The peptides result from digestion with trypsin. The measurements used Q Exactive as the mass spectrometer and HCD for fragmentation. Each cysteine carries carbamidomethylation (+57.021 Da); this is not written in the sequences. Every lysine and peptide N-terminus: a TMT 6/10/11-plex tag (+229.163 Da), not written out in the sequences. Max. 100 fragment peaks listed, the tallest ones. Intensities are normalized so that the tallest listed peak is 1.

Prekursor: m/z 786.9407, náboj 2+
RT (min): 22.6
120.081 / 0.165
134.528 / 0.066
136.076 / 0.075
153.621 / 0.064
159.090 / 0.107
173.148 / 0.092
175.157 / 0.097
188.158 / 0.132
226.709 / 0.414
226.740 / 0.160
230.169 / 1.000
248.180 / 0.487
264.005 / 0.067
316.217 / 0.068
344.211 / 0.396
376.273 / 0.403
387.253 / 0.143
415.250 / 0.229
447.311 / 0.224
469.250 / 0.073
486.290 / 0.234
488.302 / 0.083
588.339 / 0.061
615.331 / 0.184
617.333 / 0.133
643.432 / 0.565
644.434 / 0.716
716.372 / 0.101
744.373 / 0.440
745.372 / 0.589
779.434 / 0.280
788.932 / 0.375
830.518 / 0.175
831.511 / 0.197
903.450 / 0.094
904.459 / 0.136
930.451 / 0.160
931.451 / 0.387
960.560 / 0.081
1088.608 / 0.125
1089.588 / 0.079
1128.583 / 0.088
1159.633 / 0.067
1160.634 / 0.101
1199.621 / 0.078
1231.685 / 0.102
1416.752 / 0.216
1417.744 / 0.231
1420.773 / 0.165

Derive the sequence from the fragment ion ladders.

Converting the precursor at m/z 786.9407 (2+) to neutral mass gives 1571.867 Da.

y ions: C-terminus first, starting mass water plus a proton (19.018):
y1 376.273: +357.255 = K(+229.16)
y2 447.311: +71.038 = A
y4 643.432: +196.121 = a gap (could be P + V, in either order)
From the end of the y ladder to the whole peptide (MH+): 929.44 = a gap, left open

For the b series, read from the N-terminus and start from a proton (1.007):
b1 344.211: +343.204 = N with the terminal +229.16
b2 415.250: +71.039 = A
b3 486.290: +71.040 = A
b4 615.331: +129.041 = E
b5 744.373: +129.042 = E
b6 930.451: +186.078 = W

Combined: NAAEEW<gap 196.121>AK. These steps give only the mass of each gap.

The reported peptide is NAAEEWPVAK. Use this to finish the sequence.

- PV: calculated 196.121, observed 196.121
The peptide's calculated mass is 1571.871 Da.

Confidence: near certain, 99%
Peak identities: immonium W at 159.090, cleaved tag at 230.169, a1 at 316.217, b1 at 344.211, y1 at 376.273, a2 at 387.253, b2 at 415.250, y2 at 447.311, b3 at 486.290, b4 at 615.331, y4 at 643.432, a5 at 716.372, b5 at 744.373, b6 at 930.451